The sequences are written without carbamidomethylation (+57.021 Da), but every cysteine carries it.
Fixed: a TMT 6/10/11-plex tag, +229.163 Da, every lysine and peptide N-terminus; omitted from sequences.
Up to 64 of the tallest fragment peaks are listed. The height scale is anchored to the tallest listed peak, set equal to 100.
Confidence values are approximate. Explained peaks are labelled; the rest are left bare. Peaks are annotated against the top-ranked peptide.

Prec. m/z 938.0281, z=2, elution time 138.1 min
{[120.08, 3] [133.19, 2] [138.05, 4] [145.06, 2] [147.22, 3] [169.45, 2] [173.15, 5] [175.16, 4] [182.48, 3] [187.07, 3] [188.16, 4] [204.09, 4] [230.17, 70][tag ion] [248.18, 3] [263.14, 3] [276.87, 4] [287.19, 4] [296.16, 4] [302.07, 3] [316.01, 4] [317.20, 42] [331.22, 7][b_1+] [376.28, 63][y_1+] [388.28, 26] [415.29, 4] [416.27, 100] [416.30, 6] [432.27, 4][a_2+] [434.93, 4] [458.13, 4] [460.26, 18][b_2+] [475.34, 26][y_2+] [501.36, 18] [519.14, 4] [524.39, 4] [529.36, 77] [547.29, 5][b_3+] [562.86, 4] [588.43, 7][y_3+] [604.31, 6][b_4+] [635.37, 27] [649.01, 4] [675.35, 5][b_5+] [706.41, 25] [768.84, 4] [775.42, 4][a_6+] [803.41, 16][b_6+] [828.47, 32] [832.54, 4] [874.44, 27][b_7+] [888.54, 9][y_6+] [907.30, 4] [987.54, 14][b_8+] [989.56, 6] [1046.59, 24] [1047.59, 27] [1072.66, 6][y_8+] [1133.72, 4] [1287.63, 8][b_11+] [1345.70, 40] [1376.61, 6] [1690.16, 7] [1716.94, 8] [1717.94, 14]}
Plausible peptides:
  TESGAQALGNELVK (good, 90%)
Mods: only the fixed ones | Calculated monoisotopic mass: 1874.0515 Da | Mass error: -5.2 ppm | Intensity explained: 33% | Backbone bonds with an ion: 11 of 13 | Measured neutral mass: 1874.042 Da | Residues whose order the peaks leave open: G9-E11

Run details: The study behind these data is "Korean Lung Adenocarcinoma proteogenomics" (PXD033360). Sample: Homo sapiens. The sample: material: lung tissue; clinical group: never-smoker lung adenocarcinoma without EGFR or ALK alteration; extract: tryptic peptides, high-pH reversed-phase fraction, global proteome; fraction: 7. Digestion protease: trypsin. Which instrument and fragmentation? Q Exactive and HCD.